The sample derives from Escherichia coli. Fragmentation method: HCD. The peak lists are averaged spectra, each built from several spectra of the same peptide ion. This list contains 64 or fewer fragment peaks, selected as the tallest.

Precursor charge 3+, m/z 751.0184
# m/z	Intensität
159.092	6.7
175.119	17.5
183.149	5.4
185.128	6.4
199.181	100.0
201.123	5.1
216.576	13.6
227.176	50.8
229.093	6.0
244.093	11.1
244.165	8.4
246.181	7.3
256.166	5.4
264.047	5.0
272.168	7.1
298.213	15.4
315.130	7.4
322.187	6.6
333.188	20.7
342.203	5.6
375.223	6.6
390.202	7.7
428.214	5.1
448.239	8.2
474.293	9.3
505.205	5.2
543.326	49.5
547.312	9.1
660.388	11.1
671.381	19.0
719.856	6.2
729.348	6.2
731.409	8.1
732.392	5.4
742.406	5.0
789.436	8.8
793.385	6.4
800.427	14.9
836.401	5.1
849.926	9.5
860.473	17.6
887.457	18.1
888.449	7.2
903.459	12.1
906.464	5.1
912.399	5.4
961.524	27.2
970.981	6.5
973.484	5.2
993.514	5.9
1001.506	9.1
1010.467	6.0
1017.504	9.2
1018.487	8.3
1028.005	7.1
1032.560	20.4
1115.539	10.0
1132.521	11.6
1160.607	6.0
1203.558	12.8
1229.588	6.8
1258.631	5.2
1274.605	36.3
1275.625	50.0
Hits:
* FDGNAC(+57.02)VLL(+31.99)NNNSEQPIGTR [confident]
Modified residues: carbamidomethylation on C6 and dioxidation on L9 | Calculated monoisotopic mass: 2250.0335 Da | Share of listed intensity explained: 22% | Backbone bonds with an ion: 10 of 19 | Protein's organism: Escherichia coli | Order taken from the database: F1-A5, C6-L9, P16-I17, G18-T19
Assignments: 175.119 -> y1 | 272.168 -> y5++ | 333.188 -> y3 | 505.205 -> b5 | 543.326 -> y5 | 671.381 -> y6 | 800.427 -> y7 | 887.457 -> y8 | 888.449 -> y8 M+1 | 1001.506 -> y9 | 1115.539 -> y10 | 1229.588 -> y11